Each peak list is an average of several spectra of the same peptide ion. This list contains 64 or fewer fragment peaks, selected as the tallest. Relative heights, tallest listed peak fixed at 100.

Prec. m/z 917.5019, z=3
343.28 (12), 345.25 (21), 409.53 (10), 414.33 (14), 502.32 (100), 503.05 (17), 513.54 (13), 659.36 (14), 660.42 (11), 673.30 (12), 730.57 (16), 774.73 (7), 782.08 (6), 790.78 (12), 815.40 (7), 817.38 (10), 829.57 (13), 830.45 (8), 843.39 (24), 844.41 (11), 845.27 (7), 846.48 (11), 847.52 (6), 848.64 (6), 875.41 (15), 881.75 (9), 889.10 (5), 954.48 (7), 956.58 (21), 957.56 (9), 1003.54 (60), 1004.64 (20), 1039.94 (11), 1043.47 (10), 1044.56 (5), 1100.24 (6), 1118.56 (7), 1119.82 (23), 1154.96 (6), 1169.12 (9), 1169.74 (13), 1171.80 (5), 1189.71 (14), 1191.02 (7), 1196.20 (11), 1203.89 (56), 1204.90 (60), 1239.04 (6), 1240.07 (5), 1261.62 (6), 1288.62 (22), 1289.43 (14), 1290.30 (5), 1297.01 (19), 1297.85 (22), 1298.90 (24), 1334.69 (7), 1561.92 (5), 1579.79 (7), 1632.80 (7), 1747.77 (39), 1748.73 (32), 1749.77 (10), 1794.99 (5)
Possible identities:
* [TMT6plex]-IAVC[Carbamidomethyl]GLISQYNLADGEK[TMT6plex]DAVR 99%
Intensity explained: 71% | Residues whose order the peaks leave open: N11-L12, G15-E16, K17-D18
Assignments: 343.28 -> b(1) | 345.25 -> y(3) | 409.53 -> y(5)++ | 414.33 -> b(2) | 502.32 -> y(7)++ | 513.54 -> b(3) | 673.30 -> b(4) | 730.57 -> b(5) | 790.78 -> y(12)++ | 817.38 -> y(5) or b(13)++ | 843.39 -> b(6) | 844.41 -> b(6) M+1 | 889.10 -> y(14)-H2O++ | 954.48 -> y(15)++ | 956.58 -> b(7) | 957.56 -> b(7) M+1 | 1003.54 -> y(7) | 1004.64 -> y(7) M+1 | 1039.94 -> y(17)++ | 1043.47 -> b(8) | 1044.56 -> b(8) M+1 | 1118.56 -> y(8) | 1119.82 -> y(18)++ | 1169.12 -> y(19)++ | 1171.80 -> b(9) | 1189.71 -> y(9) | 1203.89 -> b(18)++ | 1204.90 -> y(20)++ | 1239.04 -> b(19)++ | 1288.62 -> b(20)++ | 1334.69 -> b(10) | 1561.92 -> b(12) | 1579.79 -> y(12) | 1632.80 -> b(13) | 1747.77 -> b(14) | 1748.73 -> b(14) M+1 | 1794.99 -> y(14)

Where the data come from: The sample under study is from Zea mays. The fragmentation method was CID. The fragment scans are low resolution (about ±0.5 m/z).